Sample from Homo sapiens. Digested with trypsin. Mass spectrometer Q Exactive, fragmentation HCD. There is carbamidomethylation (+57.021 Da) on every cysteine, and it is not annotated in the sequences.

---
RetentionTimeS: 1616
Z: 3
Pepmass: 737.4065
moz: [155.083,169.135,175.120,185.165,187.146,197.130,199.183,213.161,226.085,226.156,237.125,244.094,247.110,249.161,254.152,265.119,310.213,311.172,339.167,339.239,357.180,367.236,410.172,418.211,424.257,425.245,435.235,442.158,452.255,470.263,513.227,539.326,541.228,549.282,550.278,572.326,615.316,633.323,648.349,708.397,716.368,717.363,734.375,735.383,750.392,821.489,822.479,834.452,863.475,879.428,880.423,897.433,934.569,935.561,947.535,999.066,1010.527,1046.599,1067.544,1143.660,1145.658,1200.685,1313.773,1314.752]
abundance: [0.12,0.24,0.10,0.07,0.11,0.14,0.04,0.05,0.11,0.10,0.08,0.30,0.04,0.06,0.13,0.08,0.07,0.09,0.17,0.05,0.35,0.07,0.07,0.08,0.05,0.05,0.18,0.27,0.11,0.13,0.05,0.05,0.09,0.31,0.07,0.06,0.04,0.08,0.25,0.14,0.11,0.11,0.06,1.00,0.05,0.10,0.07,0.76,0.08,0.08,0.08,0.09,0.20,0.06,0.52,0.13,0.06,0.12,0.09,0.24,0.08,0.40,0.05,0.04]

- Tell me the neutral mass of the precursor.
  It comes to 2209.198 Da, via (m/z − 1.00728) × 3.

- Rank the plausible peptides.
  ENLIYTYIGPVLVSVNPYR
Reliability: 0.99

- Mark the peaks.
    735.38 y6
  834.45 y7
  947.54 y8
  1200.69 y11
  357.18 b3
  549.28 y4
  244.09 b2
  648.35 y5
  169.14 internal PV-CO
  1143.66 y10
  435.24 y3
  339.17 b3-H2O
  197.13 internal PV
  254.15 internal GPV
  470.26 b4
  155.08 internal GP
  1046.60 y9
  452.26 b4-H2O
  226.09 b2-H2O
  716.37 b6-H2O
  717.36 y6-H2O
  175.12 y1
  1067.54 b9
  311.17 internal VNP
  897.43 b7
  880.42 b7-NH3
  633.32 b5
  418.21 y3-NH3
  237.13 internal YT-CO
  265.12 internal YT
  879.43 b7-H2O
  310.21 internal PVL
  367.24 internal IGPV
  185.17 internal VL-CO
  1010.53 b8
  572.33 y10²⁺
  734.38 b6
  1313.77 y12
  213.16 internal VL
  615.32 b5-H2O
  247.11 internal YT-H2O